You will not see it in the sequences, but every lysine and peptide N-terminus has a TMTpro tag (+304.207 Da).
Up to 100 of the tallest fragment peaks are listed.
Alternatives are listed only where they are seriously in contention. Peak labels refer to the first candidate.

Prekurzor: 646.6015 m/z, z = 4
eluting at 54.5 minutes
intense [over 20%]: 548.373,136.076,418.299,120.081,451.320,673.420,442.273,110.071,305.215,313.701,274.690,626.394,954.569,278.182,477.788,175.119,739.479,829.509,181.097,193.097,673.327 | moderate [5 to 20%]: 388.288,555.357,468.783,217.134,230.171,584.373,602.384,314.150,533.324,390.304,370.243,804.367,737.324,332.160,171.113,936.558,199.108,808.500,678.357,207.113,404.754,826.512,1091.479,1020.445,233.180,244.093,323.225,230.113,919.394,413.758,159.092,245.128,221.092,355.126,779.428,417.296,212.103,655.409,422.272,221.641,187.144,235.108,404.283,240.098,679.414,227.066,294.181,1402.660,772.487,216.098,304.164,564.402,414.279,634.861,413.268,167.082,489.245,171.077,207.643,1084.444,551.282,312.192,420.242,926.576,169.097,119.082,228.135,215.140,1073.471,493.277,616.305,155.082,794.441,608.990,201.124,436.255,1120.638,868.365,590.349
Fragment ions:
* 451.320 = y(1) +K
* 548.373 = y(2) +P
* 274.690 = y(2)^2
* 679.414 = y(3) +M
* 794.441 = y(4) +D
* 442.273 = b(1) +H
* 221.641 = b(1)^2
* 555.357 = b(2) +L
* 278.182 = b(2)^2
* 626.394 = b(3) +A
* 313.701 = b(3)^2
* 739.479 = b(4) +L
* 370.243 = b(4)^2
* 826.512 = b(5) +S
* 413.758 = b(5)^2
* 954.569 = b(6) +Q
* 477.788 = b(6)^2
* 808.500 = b(5)-H2O
* 404.754 = b(5)-H2O^2
* 936.558 = b(6)-H2O
* 468.783 = b(6)-H2O^2
* 414.279 = a(1)
* 926.576 = a(6)
* 201.124 = internal-LS
* 207.113 = internal-FS-CO
* 212.103 = internal-TQ-H2O
* 216.098 = internal-SQ
* 217.134 = internal-PF-CO
* 230.113 = internal-TQ
* 235.108 = internal-FS
* 244.093 = internal-QD
* 245.128 = internal-PF
* 314.150 = internal-PFS-H2O
* 332.160 = internal-PFS
* 110.071 = H immonium
* 120.081 = F immonium
* 305.215 = tag ion
Potential peptides:
1. HLALSQPFSFTQQDMPK - confident, 99%
Formula: C105[13C]14H185N25[15N]4O32S
Precursor error: -1.7 ppm
Protein match: Sentrin-specific protease 3 (SENP3, Q9H4L4)
Position in protein: 542-558
Species: Homo sapiens
Observed mass: 2582.377 Da
Residues whose order the peaks leave open: P7-Q13

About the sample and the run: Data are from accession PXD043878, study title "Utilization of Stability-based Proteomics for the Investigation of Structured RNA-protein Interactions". organism=Homo sapiens. Sample details: strain: LNCaP; material: nuclear lysate. Protease used: trypsin. Peptides were fragmented with HCD and the spectra were recorded on Orbitrap Exploris 480.